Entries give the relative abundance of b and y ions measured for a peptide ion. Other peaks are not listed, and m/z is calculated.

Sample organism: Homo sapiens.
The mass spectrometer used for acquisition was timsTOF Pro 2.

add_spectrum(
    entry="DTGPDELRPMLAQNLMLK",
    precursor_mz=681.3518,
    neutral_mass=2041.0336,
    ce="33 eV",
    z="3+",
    ions=[(486.1831, 100, "b5"), (491.2354, 9, "b9++"), (504.3214, 45, "y4"), (615.2256, 19, "b6"), (714.4149, 96, "y12++"), (746.4229, 52, "y6"), (817.4600, 22, "y7"), (836.4496, 87, "y14++"), (884.9761, 48, "y15++"), (913.4868, 73, "y16++"), (1112.5040, 59, "b10"), (1158.6373, 78, "y10")]
)

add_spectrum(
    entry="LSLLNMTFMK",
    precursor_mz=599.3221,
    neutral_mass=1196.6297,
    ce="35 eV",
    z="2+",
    ions=[(425.2217, 88, "y3"), (526.2694, 44, "y4"), (541.3344, 36, "b5"), (657.3099, 42, "y5"), (771.3528, 44, "y6"), (884.4368, 52, "y7"), (1084.5530, 100, "y9")]
)

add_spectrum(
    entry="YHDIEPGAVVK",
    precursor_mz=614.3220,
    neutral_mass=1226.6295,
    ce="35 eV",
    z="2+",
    ions=[(301.1295, 71, "b2"), (345.2496, 73, "y3"), (416.1565, 96, "b3"), (416.2867, 100, "y4"), (570.3610, 65, "y6"), (658.2831, 74, "b5"), (699.4036, 33, "y7"), (812.3574, 45, "b7"), (812.4876, 71, "y8"), (883.3945, 32, "b8"), (927.5146, 52, "y9"), (982.4629, 29, "b9"), (1081.5312, 66, "b10")]
)

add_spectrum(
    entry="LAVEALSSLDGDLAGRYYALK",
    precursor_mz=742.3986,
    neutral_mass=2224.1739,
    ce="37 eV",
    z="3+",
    ions=[(284.1969, 33, "b3"), (413.2395, 63, "b4"), (484.2766, 57, "b5"), (494.2973, 48, "y4"), (597.3607, 44, "b6"), (613.8300, 100, "y11++"), (657.3607, 65, "y5"), (671.3435, 44, "y12++"), (727.8856, 14, "y13++"), (771.4016, 35, "y14++"), (771.4247, 63, "b8"), (814.9175, 44, "y15++"), (870.4832, 16, "y7"), (871.4596, 39, "y16++"), (906.9781, 31, "y17++"), (971.4995, 56, "y18++"), (983.4995, 35, "b19++"), (1021.0337, 34, "y19++"), (1054.6044, 33, "y9"), (1056.5522, 25, "y20++"), (1171.5841, 19, "b12"), (1226.6528, 39, "y11"), (1412.7268, 30, "b15")]
)

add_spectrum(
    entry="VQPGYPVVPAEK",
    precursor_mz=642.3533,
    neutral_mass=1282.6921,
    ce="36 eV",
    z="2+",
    ions=[(228.1343, 25, "b2"), (444.2453, 67, "y4"), (543.3137, 75, "y5"), (642.3821, 69, "y6"), (739.4349, 100, "y7"), (902.4982, 66, "y8"), (959.5197, 72, "y9"), (1056.5724, 78, "y10")]
)

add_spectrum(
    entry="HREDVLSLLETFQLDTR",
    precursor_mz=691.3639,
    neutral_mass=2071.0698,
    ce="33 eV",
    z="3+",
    ions=[(269.6221, 90, "b4++"), (276.1666, 79, "y2"), (319.1562, 67, "b5++"), (391.1936, 34, "y3"), (419.2143, 54, "b7++"), (475.7563, 100, "b8++"), (504.2776, 48, "y4"), (532.2984, 79, "b9++"), (538.2368, 42, "b4"), (596.8196, 49, "b10++"), (618.3351, 77, "y10++"), (632.3362, 64, "y5"), (637.3052, 45, "b5"), (720.8777, 9, "b12++"), (750.3893, 41, "b6"), (779.4046, 89, "y6"), (837.4213, 52, "b7"), (841.4490, 53, "b14++"), (880.4523, 20, "y7"), (898.9625, 61, "b15++"), (950.5054, 41, "b8"), (1009.4949, 32, "y8"), (1063.5895, 21, "b9"), (1122.5790, 67, "y9"), (1192.6321, 20, "b10"), (1235.6631, 20, "y10"), (1322.6951, 35, "y11")]
)

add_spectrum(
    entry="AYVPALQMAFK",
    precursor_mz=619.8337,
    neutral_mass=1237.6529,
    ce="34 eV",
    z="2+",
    ions=[(235.1077, 65, "b2"), (294.1812, 30, "y2"), (334.1761, 20, "b3"), (365.2183, 38, "y3"), (496.2588, 33, "y4"), (624.3174, 39, "y5"), (737.4015, 59, "y6"), (808.4386, 14, "y7"), (905.4913, 100, "y8"), (1004.5598, 15, "y9")]
)

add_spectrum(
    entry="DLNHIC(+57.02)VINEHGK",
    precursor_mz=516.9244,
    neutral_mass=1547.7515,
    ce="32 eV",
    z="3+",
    ions=[(341.1932, 62, "y3"), (480.2201, 100, "b4"), (584.2787, 34, "y5"), (593.3042, 37, "b5"), (697.3628, 54, "y6"), (753.3348, 28, "b6"), (796.4312, 23, "y7"), (956.4619, 58, "y8")]
)

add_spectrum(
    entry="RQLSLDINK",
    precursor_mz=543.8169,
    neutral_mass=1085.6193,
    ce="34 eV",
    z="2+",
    ions=[(374.2398, 53, "y3"), (398.2510, 29, "b3"), (485.2831, 60, "b4"), (598.3671, 100, "b5"), (689.3828, 50, "y6"), (713.3940, 87, "b6"), (826.4781, 94, "b7"), (940.5211, 48, "b8")]
)

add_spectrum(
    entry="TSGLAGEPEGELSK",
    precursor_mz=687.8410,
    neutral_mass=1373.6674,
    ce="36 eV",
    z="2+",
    ions=[(246.1084, 71, "b3"), (359.1925, 35, "b4"), (476.2715, 45, "y4"), (759.3883, 100, "y7"), (888.4309, 13, "y8"), (945.4524, 12, "y9"), (1016.4895, 64, "y10"), (1141.5371, 38, "b12"), (1186.5950, 13, "y12")]
)